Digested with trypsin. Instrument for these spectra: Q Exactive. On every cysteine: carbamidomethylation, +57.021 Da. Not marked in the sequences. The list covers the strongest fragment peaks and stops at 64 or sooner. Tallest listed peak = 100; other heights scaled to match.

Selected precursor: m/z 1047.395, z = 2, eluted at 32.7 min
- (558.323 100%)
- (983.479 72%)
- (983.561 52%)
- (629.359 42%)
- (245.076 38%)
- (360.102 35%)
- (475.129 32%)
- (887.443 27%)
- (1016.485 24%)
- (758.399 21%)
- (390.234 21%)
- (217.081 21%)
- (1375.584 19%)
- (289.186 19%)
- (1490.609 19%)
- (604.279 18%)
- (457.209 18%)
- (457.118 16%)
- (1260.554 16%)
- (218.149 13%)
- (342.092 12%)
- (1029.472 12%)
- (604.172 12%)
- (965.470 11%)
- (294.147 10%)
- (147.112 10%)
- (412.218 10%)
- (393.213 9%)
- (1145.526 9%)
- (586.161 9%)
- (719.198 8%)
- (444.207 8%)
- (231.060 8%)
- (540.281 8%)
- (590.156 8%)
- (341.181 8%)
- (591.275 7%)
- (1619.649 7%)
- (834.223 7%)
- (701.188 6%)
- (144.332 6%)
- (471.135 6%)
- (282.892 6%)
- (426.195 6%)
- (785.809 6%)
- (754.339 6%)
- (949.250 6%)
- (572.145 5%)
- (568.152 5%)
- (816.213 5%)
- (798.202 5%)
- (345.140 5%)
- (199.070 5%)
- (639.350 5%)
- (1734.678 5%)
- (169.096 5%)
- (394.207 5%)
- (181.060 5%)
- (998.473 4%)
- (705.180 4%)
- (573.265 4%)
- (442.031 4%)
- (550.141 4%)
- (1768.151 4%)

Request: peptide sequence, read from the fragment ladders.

The precursor has m/z 1047.395 and charge 2+, which gives a neutral mass of 2092.775 Da.

y ions in order from the C-terminus, measured from water plus a proton (19.018):
y1 147.112: +128.094 = K
y2 218.149: +71.037 = A
y3 289.186: +71.037 = A
y4 390.234: +101.048 = T
y6 558.323: +168.089 = a gap consistent with A + P
y7 629.359: +71.036 = A
y8 758.399: +129.040 = E
y9 887.443: +129.044 = E
y10 1016.485: +129.042 = E
y11 1145.526: +129.041 = E
y12 1260.554: +115.028 = D
y13 1375.584: +115.030 = D
y14 1490.609: +115.025 = D
y15 1619.649: +129.040 = E
y16 1734.678: +115.029 = D
The whole peptide (MH+) lies 359.10 above the last y ion, matching an open gap

Here is the b series, read from the N-terminus and starting from a proton (1.007):
b2 245.076: +244.069 = a gap consistent with D + E, or M(+15.99) + P
b3 360.102: +115.026 = D
b4 475.129: +115.027 = D
b5 604.172: +129.043 = E
b6 719.198: +115.026 = D
b7 834.223: +115.025 = D
b8 949.250: +115.027 = D

Combined: {244.069}DDEDDDEEEEA{168.089}TAAK. These steps give only the mass of each gap.

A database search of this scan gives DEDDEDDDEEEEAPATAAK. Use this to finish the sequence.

DE accounts for the 244.069 gap (calc. 244.070).
PA accounts for the 168.089 gap (calc. 168.090).
The whole peptide comes to 2092.772 Da, against 2092.775 measured.

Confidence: firm
Marked peaks:
147.11 y1
169.10 internal AP
217.08 a2
218.15 y2
231.06 internal DD
245.08 b2
289.19 y3
341.18 internal APAT
342.09 b3-H2O
360.10 b3
390.23 y4
412.22 internal PATAA
457.12 b4-H2O
475.13 b4
558.32 y6
573.27 y11++
586.16 b5-H2O
604.17 b5
629.36 y7
701.19 b6-H2O
719.20 b6
758.40 y8
816.21 b7-H2O
834.22 b7
887.44 y9
949.25 b8
998.47 y10-H2O
1016.49 y10
1145.53 y11
1260.55 y12
1375.58 y13
1490.61 y14
1619.65 y15
1734.68 y16